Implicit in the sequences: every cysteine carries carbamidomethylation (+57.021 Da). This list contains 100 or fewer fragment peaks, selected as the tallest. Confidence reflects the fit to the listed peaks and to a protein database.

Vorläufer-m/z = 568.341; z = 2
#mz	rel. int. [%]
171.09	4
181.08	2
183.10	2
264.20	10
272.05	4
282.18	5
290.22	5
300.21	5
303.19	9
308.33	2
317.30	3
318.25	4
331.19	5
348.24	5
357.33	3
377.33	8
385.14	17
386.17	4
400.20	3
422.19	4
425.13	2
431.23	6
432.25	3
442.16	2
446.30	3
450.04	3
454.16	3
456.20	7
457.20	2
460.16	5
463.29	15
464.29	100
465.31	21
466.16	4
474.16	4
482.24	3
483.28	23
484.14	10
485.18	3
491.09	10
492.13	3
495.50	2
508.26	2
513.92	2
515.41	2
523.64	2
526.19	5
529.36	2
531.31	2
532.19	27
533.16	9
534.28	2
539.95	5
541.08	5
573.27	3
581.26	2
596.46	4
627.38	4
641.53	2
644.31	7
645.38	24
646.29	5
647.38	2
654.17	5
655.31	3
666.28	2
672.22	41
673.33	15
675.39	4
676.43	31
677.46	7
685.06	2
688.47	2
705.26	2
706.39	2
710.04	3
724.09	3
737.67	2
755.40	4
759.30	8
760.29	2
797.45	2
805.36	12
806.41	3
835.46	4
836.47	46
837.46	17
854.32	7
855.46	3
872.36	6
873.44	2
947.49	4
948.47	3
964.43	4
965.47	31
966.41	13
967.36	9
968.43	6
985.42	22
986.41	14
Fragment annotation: 464.29 (y4), 836.47 (y7), 672.22 (b6), 676.43 (y6), 965.47 (y8), 483.28 (y8²⁺), 985.42 (b9), 465.31 (y4 M+1), 837.46 (y7 M+1), 673.33 (b6 M+1), 986.41 (b9 M+1), 966.41 (y8 M+1), 264.20 (y2), 759.30 (b7), 377.33 (y3), 677.46 (y6 M+1), 872.36 (b8), 460.16 (b4), 272.05 (a3), 171.09 (b2), 947.49 (y8-H2O), 573.27 (b5), 446.30 (y4-H2O), 442.16 (b4-H2O), 760.29 (b7 M+1), 873.44 (b8 M+1)
Top candidate: GLECLVSILK(+4) [0.99]
Mods: a SILAC label on K10 | Chemical formula: C50H86[2H]4N12O15S | Theoretical neutral mass: 1134.6620 Da | Explained intensity: 55% | Backbone bonds with an ion: 8 of 9 | Precursor neutral mass: 1134.667 Da | Order taken from the database: G1-L2

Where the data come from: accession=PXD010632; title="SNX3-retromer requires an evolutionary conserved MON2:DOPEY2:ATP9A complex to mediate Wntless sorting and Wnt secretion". organism=Homo sapiens. The proteins were cleaved with trypsin. The instrument was LTQ Orbitrap Velos, and the fragmentation method was CID. Expect fragment mass errors of up to 0.5 m/z.